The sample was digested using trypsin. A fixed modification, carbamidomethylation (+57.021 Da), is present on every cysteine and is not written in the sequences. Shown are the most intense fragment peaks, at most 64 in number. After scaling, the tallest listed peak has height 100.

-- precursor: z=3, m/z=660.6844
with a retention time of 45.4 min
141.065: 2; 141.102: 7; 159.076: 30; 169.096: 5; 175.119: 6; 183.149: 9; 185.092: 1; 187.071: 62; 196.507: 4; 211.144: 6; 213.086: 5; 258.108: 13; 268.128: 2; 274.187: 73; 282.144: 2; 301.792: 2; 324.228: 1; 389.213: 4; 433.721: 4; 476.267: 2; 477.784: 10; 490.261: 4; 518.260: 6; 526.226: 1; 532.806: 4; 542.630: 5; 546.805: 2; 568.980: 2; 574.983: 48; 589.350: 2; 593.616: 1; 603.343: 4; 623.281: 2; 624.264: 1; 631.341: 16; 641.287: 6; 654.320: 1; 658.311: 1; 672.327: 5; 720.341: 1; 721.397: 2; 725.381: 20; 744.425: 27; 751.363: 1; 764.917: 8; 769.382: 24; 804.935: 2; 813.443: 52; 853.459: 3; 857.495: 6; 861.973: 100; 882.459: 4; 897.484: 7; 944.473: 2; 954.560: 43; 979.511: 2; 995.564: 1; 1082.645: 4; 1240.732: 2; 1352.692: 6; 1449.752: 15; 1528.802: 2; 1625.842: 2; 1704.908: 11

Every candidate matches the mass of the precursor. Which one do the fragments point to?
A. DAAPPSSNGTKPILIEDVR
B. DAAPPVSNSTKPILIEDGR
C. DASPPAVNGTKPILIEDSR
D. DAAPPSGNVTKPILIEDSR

A fits best.

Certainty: very high
Annotation:
175.12 y_1
274.19 y_2
389.21 y_3
518.26 y_4
631.34 y_5
744.43 y_6
954.56 y_8
477.78 y_8²⁺
1082.65 y_9
1240.73 y_11
721.40 y_13²⁺
764.92 y_14²⁺
813.44 y_15²⁺
861.97 y_16²⁺
574.98 y_16³⁺
897.48 y_17²⁺
187.07 b_2
258.11 b_3
804.94 y_15-NH3²⁺
1704.91 y_16-H2O
853.46 y_16-NH3²⁺
159.08 a_2
141.10 int AP-CO
169.10 int AP
183.15 int PI-CO
185.09 int PS
211.14 int PI
282.14 int PPS
324.23 int PIL